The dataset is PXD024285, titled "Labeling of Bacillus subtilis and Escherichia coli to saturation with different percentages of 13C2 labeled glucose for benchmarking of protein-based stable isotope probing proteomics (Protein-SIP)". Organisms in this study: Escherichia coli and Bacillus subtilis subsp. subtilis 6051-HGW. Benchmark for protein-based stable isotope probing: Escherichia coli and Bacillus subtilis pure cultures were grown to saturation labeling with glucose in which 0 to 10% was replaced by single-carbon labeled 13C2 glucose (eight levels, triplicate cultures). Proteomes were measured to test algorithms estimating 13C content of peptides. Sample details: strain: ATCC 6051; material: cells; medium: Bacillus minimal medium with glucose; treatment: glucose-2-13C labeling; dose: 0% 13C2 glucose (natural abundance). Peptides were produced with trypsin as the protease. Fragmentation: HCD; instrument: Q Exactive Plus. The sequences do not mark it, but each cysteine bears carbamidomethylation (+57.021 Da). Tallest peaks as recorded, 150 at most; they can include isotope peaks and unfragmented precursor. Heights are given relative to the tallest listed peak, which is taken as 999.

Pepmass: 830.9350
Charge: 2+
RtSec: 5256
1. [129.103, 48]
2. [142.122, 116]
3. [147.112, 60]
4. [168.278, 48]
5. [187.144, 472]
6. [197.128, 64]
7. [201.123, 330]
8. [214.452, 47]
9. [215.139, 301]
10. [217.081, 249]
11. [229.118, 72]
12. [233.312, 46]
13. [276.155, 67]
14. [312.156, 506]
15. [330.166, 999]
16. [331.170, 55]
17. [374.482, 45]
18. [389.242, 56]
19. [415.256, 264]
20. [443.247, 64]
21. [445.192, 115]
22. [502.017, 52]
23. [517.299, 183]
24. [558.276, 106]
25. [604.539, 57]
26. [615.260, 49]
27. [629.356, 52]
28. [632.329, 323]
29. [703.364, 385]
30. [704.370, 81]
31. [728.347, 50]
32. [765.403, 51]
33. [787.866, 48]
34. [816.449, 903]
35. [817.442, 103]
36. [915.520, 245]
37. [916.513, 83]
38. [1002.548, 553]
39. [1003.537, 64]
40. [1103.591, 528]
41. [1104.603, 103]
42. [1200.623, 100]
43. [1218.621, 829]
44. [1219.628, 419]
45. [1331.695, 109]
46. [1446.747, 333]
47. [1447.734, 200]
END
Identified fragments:
330.166: b3+
816.449: y7+
1218.621: y11+
1002.548: y9+
1103.591: y10+
312.156: b3-H2O+
187.144: a2+
1219.628: y11+ isotope
703.364: y6+
1446.747: y13+
201.123: internal DI-CO
632.329: y5+
215.139: b2+
415.256: a4+
217.081: internal TD
915.520: y8+
517.299: y4+
445.192: internal TDID
1331.695: y12+
558.276: b5+
1104.603: y10+ isotope
1200.623: y11-H2O+
704.370: y6+ isotope
229.118: internal DI
276.155: y2+
197.128: b2-H2O+
443.247: b4+
147.112: y1+
389.242: y3+
331.170: b3+ isotope
728.347: b7-H2O+
129.103: y1-H2O+
Interpretation: ITDIDTSVLADQLEK [0.99]
Formula: C71H121N17O28; Calculated mass: 1659.8567 Da; Cleavages seen: 13 of 14; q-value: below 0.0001; Protein match: Aspartokinase 2 (lysC, P08495); Residues: 113-127; Neutral mass: 1659.855 Da; Residues the ladder does not order: I1-T2